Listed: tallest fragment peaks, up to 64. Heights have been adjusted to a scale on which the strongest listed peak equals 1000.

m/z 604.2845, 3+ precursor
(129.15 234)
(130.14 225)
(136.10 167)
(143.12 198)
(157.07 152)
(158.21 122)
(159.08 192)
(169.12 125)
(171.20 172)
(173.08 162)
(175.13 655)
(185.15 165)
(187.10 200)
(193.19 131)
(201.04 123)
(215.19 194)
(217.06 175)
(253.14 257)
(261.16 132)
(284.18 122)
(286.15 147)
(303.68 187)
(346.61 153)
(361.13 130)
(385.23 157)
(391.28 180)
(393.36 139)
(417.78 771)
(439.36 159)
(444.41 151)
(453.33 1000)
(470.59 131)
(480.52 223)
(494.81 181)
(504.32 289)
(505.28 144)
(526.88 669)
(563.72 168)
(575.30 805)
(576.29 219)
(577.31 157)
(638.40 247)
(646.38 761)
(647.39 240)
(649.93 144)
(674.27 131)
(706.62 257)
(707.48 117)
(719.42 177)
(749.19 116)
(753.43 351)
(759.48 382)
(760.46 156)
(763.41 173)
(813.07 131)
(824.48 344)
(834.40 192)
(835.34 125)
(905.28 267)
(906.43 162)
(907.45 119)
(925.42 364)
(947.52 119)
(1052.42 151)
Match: DHTHDLDAM[Oxidation]LAAITDR, probability 99%
Mods: oxidation on M9
Intensity explained: 48%
Organism: Mycolicibacterium smegmatis
Precursor neutral mass: 1809.832 Da
Order not shown by the fragments: D1-H2, T3-D5, T14-D15
Fragment matches: 175.13 = y1 | 253.14 = b2 | 303.68 = b5++ | 391.28 = y3 | 417.78 = b7++ | 444.41 = b8-H2O++ | 453.33 = b8++ | 504.32 = y4 | 526.88 = b9++ | 575.30 = y5 | 576.29 = y5 isotope | 646.38 = y6 | 647.39 = y6 isotope | 719.42 = b6 | 759.48 = y7 | 760.46 = y7 isotope | 834.40 = b7 | 835.34 = b7 isotope | 1052.42 = b9

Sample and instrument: The sample derives from Mycolicibacterium smegmatis. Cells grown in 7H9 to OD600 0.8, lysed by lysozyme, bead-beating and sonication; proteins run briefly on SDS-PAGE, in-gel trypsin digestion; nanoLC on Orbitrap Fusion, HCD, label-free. The proteins had been digested by trypsin. The peptides were measured on Orbitrap Fusion. MS2 resolution: low (0.5 m/z tolerance).